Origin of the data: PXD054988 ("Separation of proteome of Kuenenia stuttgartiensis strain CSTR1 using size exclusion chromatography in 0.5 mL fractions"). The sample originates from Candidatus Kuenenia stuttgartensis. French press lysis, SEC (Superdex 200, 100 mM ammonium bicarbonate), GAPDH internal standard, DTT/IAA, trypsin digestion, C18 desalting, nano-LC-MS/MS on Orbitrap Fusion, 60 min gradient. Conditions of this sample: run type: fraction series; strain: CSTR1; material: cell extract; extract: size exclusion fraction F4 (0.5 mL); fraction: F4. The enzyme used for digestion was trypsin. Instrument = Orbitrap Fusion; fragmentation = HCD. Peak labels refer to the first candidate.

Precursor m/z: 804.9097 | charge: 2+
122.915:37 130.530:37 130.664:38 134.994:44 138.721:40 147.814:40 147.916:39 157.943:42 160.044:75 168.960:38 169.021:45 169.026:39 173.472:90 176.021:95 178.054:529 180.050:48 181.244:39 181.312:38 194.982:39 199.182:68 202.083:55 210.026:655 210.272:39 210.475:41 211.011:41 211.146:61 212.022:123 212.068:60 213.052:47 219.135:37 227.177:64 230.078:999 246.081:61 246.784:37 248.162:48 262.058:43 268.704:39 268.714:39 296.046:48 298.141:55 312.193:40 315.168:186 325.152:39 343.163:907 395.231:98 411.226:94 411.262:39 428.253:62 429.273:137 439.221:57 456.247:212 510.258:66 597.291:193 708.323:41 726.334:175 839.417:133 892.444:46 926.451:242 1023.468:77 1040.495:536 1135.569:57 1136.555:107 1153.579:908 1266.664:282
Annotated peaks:
mz,ion
248.162,y2+
395.231,y3+
510.258,y4+
597.291,y5+
726.334,y6+
839.417,y7+
926.451,y8+
1040.495,y9+
1153.579,y10+
1266.664,y11+
230.078,b2+
343.163,b3+
456.247,b4+
708.323,y6-H2O+
1023.468,y9-NH3+
1135.569,y10-H2O+
1136.555,y10-NH3+
212.068,b2-H2O+
213.052,b2-NH3+
325.152,b3-H2O+
439.221,b4-NH3+
202.083,a2+
315.168,a3+
428.253,a4+
199.182,LI-CO internal
227.177,LI internal
Top candidate: DNLILNSLESDFTK
ID confidence: 0.99
Modifications: none | Calculated mass: 1607.8043 Da | Backbone bonds with an ion: 11 of 13 | Taxon: Kuenenia stuttgartiensis | Termini: one end was not made by the enzyme | Residues the ladder does not order: D1-N2, T13-K14